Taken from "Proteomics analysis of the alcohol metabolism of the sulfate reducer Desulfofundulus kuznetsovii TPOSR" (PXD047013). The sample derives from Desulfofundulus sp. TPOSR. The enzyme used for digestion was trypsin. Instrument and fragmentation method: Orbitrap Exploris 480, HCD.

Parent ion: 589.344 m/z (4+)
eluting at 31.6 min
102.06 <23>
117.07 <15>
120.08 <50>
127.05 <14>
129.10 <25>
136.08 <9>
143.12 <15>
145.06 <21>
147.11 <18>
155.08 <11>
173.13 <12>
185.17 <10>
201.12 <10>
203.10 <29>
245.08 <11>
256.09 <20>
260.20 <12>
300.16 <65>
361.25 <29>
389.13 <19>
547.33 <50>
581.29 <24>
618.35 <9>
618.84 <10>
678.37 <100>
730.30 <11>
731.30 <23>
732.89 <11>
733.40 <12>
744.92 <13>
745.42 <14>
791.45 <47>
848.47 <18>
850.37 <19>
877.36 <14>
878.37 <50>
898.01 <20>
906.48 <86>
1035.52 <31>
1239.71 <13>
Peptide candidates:
1. FSIIVVAEGAKPVDGELVVQKR (prob. 0.60)
2. none of these (prob. 0.40)
What each peak is: imm(E) (102.06), imm(F) (120.08), b15-H2O++ (733.40), y16++ (848.47), y17++ (898.01), y11 (1239.71)
Likely also present: GSEDIMWTIK (2+, m/z 590.29): b2 (145.06), y1 (147.11), y2 (260.20), y3 (361.25), b4 (389.13), y4 (547.33), y5 (678.37), y6 (791.45), y7 (906.48), y8 (1035.52)